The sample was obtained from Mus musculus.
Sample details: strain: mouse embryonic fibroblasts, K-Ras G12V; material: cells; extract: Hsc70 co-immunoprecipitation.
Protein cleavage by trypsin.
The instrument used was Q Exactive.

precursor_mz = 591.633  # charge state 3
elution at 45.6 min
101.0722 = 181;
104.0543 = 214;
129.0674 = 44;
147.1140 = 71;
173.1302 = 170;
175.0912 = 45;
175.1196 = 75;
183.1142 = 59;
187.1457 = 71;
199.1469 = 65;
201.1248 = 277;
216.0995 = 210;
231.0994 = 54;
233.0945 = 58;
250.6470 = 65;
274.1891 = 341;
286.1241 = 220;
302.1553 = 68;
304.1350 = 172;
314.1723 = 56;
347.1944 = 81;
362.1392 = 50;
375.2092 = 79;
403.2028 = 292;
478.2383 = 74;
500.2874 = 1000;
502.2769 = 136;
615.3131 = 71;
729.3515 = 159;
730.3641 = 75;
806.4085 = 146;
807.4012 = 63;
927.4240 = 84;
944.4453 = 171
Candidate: VTCVVVDISQNDPEVR [0.99]
Modifications: none; Calculated monoisotopic mass: 1771.8774 Da; Explained intensity: 79%; Backbone bonds with an ion: 10 of 15
Matched peaks: 101.0722: Q immonium, 173.1302: a(2), 175.1196: y(1), 183.1142: b(2)-H2O, 199.1469: int. VV, 201.1248: b(2), 216.0995: int. SQ, 250.6470: y(4)++, 274.1891: y(2), 286.1241: b(3)-H2O, 302.1553: int. CVV, 304.1350: b(3), 314.1723: int. VVD, 375.2092: a(4), 403.2028: b(4), 500.2874: y(4), 502.2769: b(5), 615.3131: y(5), 729.3515: y(6), 927.4240: y(8)-NH3, 944.4453: y(8)